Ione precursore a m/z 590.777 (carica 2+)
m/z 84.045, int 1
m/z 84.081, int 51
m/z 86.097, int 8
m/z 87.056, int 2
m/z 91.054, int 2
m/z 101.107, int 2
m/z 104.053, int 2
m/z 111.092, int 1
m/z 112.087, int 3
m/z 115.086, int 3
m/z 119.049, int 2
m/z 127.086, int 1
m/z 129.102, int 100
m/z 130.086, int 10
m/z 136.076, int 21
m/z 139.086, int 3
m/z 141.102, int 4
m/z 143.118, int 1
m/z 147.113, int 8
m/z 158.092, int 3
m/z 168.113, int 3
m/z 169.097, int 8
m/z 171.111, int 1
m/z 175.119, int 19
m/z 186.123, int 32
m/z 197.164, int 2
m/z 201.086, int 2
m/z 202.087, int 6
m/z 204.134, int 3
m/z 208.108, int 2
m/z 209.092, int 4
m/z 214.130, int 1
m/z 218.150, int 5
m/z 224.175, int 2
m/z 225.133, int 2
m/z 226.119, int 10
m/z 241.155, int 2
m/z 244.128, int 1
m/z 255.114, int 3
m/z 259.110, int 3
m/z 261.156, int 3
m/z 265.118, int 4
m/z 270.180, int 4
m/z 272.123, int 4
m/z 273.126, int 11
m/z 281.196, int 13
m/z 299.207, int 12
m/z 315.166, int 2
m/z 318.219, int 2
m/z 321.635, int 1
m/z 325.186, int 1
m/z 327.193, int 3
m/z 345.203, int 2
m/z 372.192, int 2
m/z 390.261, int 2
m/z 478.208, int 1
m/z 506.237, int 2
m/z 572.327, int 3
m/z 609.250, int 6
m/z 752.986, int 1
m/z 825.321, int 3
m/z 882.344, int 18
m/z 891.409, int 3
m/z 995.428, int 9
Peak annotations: 175.119 y1 +R, 478.208 y4 +GMD, 609.250 y5 +M, 825.321 y7 +SE, 882.344 y8 +G, 995.428 y9 +I, 186.123 b2 +GK, 299.207 b3 +I, 891.409 b9, 158.092 y1-NH3, 168.113 b2-H2O, 169.097 b2-NH3, 281.196 b3-H2O, 84.045 immonium E-H2O, 84.081 immonium K-NH3, 86.097 immonium L/I, 101.107 immonium K, 104.053 immonium M, 112.087 immonium R-NH3
Top candidate: GKIGSEMGMDR
Estimated confidence: near certain
Modified residues: none; Elemental formula: C46H81N15O17S2; Matched intensity: 44%; Backbone bonds with an ion: 7 of 10; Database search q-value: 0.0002; From protein: Uridylate kinase (pyrH, A0A0B6AJC7); Protein's organism: Priestia megaterium

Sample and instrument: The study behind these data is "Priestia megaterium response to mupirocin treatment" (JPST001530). Sample from Priestia megaterium NBRC 15308 = ATCC 14581. Sample conditions: strain: NBRC 15308 (ATCC 14581). Proteins were proteolysed with trypsin. Recorded on Q Exactive.